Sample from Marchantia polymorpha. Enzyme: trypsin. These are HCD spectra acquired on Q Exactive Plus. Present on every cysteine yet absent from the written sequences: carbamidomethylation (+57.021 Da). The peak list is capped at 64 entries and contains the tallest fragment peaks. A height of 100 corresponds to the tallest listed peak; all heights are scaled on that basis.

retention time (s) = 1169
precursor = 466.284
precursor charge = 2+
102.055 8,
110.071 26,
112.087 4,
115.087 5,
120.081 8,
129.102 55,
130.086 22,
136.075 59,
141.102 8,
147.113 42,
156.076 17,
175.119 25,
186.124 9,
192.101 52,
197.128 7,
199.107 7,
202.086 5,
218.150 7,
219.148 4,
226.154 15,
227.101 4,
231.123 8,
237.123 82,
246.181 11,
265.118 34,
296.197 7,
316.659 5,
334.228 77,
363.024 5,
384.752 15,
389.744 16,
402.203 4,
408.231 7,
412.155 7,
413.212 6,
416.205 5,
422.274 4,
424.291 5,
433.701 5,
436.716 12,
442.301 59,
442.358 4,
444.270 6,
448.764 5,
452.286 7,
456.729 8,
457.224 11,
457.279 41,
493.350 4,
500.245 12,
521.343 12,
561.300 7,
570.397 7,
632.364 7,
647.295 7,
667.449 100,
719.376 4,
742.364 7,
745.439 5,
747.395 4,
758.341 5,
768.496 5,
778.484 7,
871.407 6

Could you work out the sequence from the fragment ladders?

The precursor at m/z 466.284, charge 2+, has a neutral mass of 930.553 Da.

Starting from water plus a proton (19.018), the y series reads from the C-terminus:
y1 147.113: +128.095 = K
y2 246.181: +99.068 = V
y4 442.301: +196.120 = a gap (could be P + V, in either order)
y5 570.397: +128.096 = K
y6 667.449: +97.052 = P
y7 768.496: +101.047 = T
MH+ exceeds the last y ion by 163.06, corresponding to Y

Together the steps give YTPK(196.120 Da)VK, with each open stretch written as its mass.

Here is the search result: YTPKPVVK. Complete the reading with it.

196.120: PV, 196.121 by calculation
Calculated mass 930.554 Da; observed 930.553 Da.

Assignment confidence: secure, 99%
Assignments: 129.102: y1-H2O; 130.086: y1-NH3; 136.075: immonium Y; 147.113: y1; 197.128: internal PV; 199.107: internal TP; 226.154: internal PK; 237.123: a2; 246.181: y2; 265.118: b2; 296.197: internal PVV; 334.228: y6(2+); 384.752: y7(2+); 422.274: internal PKPV; 424.291: y4-H2O; 442.301: y4; 457.279: p-H2O(2+); 521.343: internal PKPVV; 570.397: y5; 667.449: y6; 768.496: y7